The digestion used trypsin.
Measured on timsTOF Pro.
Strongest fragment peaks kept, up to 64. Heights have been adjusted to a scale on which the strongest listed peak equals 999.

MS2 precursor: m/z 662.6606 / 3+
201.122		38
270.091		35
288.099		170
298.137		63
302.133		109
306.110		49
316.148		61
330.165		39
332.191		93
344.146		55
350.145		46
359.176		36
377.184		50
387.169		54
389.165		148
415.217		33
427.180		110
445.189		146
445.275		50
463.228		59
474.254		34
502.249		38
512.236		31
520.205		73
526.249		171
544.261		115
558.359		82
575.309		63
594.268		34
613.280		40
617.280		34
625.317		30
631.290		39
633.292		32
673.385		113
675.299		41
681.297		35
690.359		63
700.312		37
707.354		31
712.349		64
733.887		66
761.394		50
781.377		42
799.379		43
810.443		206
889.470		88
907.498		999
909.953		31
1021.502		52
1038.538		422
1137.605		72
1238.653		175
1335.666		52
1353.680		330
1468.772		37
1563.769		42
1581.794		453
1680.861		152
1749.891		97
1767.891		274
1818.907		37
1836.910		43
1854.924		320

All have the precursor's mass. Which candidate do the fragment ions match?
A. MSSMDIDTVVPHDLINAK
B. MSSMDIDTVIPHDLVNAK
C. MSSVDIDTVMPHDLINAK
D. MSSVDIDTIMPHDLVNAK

Choice C (MSSVDIDTVMPHDLINAK). Ion matches (b and y): 10 for A, 5 for B, 18 for C and 12 for D.

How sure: 99%
What each peak is:
y2-17	201.122
b3-18	288.099
internal-DTV-18	298.137
internal-SVD	302.133
b3	306.110
internal-DTV	316.148
internal-IDT	330.165
y3	332.191
internal-DID	344.146
internal-PHD	350.145
b4-18	387.169
internal-SSVD	389.165
internal-SVDI	415.217
internal-DIDT	445.189
y4	445.275
internal-PHDL	463.228
b5	520.205
y5	558.359
b6	633.292
y6	673.385
internal-PHDLIN	690.359
y13(2+)	733.887
y7	810.443
y8	907.498
y9-17	1021.502
y9	1038.538
y10	1137.605
y11	1238.653
y12-18	1335.666
y12	1353.680
y14-18	1563.769
y14	1581.794
y15	1680.861
y16-18	1749.891
y16	1767.891
y17-18	1836.910
y17	1854.924